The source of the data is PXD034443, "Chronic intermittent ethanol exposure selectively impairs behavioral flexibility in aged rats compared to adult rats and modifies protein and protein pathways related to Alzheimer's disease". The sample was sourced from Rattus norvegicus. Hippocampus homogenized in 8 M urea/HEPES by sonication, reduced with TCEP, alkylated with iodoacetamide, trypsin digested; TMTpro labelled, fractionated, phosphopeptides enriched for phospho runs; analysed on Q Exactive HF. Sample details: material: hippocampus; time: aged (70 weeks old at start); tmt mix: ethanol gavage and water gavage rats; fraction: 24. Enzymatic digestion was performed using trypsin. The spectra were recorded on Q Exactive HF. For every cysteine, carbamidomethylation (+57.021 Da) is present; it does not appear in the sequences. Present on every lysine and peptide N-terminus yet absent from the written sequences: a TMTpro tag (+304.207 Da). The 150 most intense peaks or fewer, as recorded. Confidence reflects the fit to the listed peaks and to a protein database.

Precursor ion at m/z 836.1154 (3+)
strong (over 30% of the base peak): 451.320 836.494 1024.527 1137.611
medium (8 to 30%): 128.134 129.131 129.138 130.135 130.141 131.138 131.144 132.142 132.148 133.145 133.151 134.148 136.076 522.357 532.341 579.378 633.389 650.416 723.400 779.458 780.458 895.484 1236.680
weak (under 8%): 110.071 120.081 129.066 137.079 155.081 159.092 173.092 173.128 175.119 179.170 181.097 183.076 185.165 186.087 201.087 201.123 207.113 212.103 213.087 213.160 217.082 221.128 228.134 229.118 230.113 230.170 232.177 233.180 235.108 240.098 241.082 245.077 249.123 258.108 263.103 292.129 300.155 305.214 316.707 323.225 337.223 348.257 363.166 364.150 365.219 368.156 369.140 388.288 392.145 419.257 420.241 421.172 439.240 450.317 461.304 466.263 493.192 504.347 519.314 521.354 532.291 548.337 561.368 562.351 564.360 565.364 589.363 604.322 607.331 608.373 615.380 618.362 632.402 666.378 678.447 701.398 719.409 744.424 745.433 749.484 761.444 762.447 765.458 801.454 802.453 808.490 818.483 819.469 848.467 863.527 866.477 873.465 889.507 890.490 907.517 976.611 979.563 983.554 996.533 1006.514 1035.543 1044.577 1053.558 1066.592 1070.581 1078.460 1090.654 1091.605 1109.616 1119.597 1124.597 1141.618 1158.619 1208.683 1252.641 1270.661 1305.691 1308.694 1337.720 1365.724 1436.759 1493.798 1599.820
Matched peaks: 451.320 = y1 +K | 522.357 = y2 +A | 650.416 = y3 +Q | 779.458 = y4 +E | 907.517 = y5 +Q | 1070.581 = y6 +Y | 1141.618 = y7 +A | 1270.661 = y8 +E | 419.257 = b1 +N | 532.341 = b2 +I | 633.389 = b3 +T | 780.458 = b4 +F | 895.484 = b5 +D | 1024.527 = b6 +E | 1137.611 = b7 +L | 1236.680 = b8 +V | 1365.724 = b9 +E | 1436.759 = b10 +A | 1599.820 = b11 +Y | 632.402 = y3-18 | 761.444 = y4-18 | 889.507 = y5-18 | 890.490 = y5-17 | 1053.558 = y6-17 | 1124.597 = y7-17 | 1252.641 = y8-18 | 1035.543 = y15-18(2+) | 615.380 = b3-18 | 1006.514 = b6-18 | 1119.597 = b7-18 | 504.347 = a2 | 996.533 = a6 | 1109.616 = a7 | 1208.683 = a8 | 1337.720 = a9 | 173.092 = EA-28 internal | 183.076 = EA-18 internal | 185.165 = LV-28 internal | 201.087 = EA internal | 201.123 = VE-28 internal | 207.113 = AY-28 internal | 213.160 = LV internal | 217.082 = DE-28 internal | 221.128 = TF-28 internal | 229.118 = VE internal | 230.113 = QE-28 internal | 235.108 = AY internal | 240.098 = QE-18 internal | 245.077 = DE internal | 249.123 = TF internal | 258.108 = QE internal | 263.103 = FD internal | 292.129 = YQ internal | 300.155 = VEA internal | 363.166 = AYQ internal | 364.150 = TFD internal | 392.145 = FDE internal | 421.172 = YQE internal | 493.192 = TFDE internal | 120.081 = immonium F | 136.076 = immonium Y | 305.214 = cleaved tag | 128.134 = tag reporter | 129.131 = tag reporter | 129.138 = tag reporter | 130.135 = tag reporter | 130.141 = tag reporter | 131.138 = tag reporter | 131.144 = tag reporter | 132.142 = tag reporter | 132.148 = tag reporter | 133.145 = tag reporter | 133.151 = tag reporter | 134.148 = tag reporter | 137.079 = immonium Y 13C | 762.447 = y4-18 13C
Leading candidate: NITFDELVEAYQEQAK [0.99]
Modified residues: only the fixed ones; Chemical formula: C100[13C]14H178N22[15N]4O36; Monoisotopic mass: 2505.3248 Da; Share of listed intensity explained: 72%; Bond coverage: 15 of 15; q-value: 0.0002; Protein match: Methionine synthase (Mtr, Q9Z2Q4); Residues: 153-168; Precursor neutral mass: 2505.324 Da; Order not fixed by the main ion series: none